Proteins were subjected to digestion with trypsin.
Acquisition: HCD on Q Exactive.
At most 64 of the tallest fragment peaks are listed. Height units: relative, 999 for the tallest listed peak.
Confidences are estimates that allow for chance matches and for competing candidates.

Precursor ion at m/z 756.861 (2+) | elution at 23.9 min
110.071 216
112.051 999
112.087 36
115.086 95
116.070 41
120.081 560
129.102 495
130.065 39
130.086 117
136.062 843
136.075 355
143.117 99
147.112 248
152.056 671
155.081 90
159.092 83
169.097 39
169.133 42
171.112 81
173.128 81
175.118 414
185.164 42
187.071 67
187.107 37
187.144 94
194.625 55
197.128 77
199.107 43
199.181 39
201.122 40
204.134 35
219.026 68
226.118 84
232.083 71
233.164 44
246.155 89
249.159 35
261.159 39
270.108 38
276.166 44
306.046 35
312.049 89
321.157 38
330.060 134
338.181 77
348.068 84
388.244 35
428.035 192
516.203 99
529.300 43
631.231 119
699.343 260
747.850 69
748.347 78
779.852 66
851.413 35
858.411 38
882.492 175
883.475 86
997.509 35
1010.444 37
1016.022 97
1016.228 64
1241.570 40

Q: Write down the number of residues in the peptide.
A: The peptide is 12 residues long.

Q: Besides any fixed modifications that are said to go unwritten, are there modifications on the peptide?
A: No, none.

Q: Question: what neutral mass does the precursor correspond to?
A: Result 1511.707 Da; calc: (m/z − 1.00728) × 2.

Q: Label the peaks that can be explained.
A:
- y1, 175.118
- y2, 338.181
- y8, 997.509
- y10, 1241.570
- y11^2, 699.343
- b4, 516.203
- b5, 631.231
- y2-NH3, 321.157
- prec-H2O^2, 747.850
- prec-NH3^2, 748.347
- immonium R-NH3, 112.087
- immonium F, 120.081
- immonium Y, 136.075

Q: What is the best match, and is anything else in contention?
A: DREDDFNLGIYR
Certainty: 99%

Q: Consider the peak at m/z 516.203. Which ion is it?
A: mz=516.203; ion=b4; description=the first 4 residues (DRED), charge 1+